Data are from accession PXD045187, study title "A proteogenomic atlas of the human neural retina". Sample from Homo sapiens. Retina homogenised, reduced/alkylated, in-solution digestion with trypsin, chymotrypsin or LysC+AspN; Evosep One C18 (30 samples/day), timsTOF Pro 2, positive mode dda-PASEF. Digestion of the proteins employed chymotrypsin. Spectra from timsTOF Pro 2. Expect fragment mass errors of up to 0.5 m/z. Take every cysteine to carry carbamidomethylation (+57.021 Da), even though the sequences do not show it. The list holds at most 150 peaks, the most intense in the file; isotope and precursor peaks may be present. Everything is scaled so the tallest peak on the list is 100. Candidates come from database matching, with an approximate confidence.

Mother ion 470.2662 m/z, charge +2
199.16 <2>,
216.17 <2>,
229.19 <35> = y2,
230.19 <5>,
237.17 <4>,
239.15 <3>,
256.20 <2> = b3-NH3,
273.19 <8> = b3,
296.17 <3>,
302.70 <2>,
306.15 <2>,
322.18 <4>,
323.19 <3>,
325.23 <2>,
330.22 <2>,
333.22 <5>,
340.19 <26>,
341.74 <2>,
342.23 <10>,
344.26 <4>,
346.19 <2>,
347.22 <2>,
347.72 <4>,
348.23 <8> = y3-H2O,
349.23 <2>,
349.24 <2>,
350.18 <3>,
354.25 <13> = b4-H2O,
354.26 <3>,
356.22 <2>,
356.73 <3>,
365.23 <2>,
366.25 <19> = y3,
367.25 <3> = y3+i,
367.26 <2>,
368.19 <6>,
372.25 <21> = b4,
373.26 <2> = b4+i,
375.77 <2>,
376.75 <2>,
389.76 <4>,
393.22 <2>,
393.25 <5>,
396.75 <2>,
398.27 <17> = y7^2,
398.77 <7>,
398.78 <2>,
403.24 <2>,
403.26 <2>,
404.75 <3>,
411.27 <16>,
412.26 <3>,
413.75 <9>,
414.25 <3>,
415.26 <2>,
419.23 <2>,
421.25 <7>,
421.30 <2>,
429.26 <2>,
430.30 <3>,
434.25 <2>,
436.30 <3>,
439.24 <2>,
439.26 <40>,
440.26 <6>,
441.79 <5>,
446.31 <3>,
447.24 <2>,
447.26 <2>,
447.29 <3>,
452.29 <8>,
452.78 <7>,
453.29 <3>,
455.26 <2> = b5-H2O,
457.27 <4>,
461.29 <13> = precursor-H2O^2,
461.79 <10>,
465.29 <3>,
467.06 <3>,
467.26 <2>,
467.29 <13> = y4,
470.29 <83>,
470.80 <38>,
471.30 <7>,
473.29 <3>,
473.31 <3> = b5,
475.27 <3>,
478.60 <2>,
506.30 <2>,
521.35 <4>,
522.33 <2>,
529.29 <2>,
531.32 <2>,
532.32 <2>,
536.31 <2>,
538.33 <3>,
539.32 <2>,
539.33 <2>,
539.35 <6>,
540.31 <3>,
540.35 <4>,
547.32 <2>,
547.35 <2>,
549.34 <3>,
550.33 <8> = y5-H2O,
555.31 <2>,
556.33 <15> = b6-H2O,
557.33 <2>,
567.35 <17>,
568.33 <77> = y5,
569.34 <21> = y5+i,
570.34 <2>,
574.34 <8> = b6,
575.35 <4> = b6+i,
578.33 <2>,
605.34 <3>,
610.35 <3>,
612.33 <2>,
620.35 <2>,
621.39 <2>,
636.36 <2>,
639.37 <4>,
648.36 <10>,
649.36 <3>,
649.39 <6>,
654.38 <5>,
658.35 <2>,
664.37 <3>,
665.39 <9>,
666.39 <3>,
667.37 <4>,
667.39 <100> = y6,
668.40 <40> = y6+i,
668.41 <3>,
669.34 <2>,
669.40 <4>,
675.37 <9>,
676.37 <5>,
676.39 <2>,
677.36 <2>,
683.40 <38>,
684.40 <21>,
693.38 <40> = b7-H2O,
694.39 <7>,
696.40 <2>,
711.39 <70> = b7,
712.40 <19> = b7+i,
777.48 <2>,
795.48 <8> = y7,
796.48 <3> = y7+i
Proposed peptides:
1) GSKVTTHPL, 0.99
Modifications: none; Calculated monoisotopic mass: 938.5185 Da; Precursor mass error: -0.7 ppm; Protein: Parkinson disease protein 7 (PARK7, Q99497); Position in protein: 120-128; Taxon: Homo sapiens; Neutral mass: 938.518 Da